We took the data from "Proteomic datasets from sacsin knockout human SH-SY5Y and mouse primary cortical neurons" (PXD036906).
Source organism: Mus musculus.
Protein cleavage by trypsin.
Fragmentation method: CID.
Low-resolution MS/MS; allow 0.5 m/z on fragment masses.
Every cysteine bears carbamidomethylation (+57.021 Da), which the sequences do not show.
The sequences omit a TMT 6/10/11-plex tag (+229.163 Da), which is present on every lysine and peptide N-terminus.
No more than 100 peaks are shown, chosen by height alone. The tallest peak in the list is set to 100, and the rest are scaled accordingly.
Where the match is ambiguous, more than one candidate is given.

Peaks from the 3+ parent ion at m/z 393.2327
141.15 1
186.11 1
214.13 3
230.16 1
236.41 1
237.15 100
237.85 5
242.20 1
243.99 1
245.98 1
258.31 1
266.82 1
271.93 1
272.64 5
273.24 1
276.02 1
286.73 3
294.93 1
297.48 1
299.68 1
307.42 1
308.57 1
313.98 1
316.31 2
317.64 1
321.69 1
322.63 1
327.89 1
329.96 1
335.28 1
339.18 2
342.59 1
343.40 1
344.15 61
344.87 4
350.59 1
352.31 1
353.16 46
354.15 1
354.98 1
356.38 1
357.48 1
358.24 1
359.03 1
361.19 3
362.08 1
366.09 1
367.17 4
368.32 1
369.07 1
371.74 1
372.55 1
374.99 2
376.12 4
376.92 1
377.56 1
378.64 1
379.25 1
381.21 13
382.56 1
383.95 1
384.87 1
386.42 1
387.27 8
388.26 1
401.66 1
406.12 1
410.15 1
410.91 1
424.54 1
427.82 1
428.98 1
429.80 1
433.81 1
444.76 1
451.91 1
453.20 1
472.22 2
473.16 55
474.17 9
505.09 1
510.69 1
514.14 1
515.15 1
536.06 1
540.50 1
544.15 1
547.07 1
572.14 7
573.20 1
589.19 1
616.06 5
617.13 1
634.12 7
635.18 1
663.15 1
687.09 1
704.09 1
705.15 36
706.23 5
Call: ETSSAPK 0.95
Modifications: only the fixed ones
Calculated monoisotopic mass: 1176.6756 Da
Precursor mass error: +0.6 ppm
Bonds covered: 4 of 6
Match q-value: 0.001
Protein match: Bifunctional glutamate/proline--tRNA ligase (Eprs1, Q8CGC7)
Residues: 727-733
Precursor neutral mass: 1176.676 Da
Order not shown by the fragments: E1-S3
Matched peaks:
237.15,y2++
272.64,y3++
316.31,y4++
344.15,b5-H2O++
353.16,b5++
376.12,y1+
376.92,y1+ isotope
387.27,parent-H2O+++
473.16,y2+
474.17,y2+ isotope
634.12,b4+
635.18,b4+ isotope
705.15,b5+
706.23,b5+ isotope